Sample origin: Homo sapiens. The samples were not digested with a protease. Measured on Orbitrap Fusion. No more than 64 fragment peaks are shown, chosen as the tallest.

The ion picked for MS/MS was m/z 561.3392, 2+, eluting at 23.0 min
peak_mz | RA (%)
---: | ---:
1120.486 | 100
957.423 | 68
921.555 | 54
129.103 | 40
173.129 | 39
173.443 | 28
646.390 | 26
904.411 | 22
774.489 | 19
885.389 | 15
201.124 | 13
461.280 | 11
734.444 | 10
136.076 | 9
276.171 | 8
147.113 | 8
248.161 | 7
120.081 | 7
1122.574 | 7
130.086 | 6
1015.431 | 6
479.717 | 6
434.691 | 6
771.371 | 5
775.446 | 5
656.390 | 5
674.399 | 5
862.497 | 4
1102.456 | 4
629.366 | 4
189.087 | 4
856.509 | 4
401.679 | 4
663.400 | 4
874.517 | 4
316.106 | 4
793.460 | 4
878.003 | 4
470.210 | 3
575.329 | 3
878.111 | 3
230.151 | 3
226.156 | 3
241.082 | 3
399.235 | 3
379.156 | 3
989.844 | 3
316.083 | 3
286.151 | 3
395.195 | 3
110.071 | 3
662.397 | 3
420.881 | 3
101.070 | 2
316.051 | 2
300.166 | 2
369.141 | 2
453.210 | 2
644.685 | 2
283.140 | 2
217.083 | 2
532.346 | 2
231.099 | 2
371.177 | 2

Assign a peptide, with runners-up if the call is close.
TVFKNGKVTK 99%

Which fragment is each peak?
imm F (120.081) | y1-H2O (129.103) | y1-NH3 (130.086) | y1 (147.113) | a2 (173.129) | b2 (201.124) | y2-H2O (230.151) | y2 (248.161) | internal KNG (300.166) | internal NGKV (399.235) | y8^2 (461.280) | y5 (532.346) | y6-NH3 (629.366) | y6 (646.390) | y7 (774.489) | b7 (775.446) | b8-H2O (856.509) | b8 (874.517) | y8 (921.555)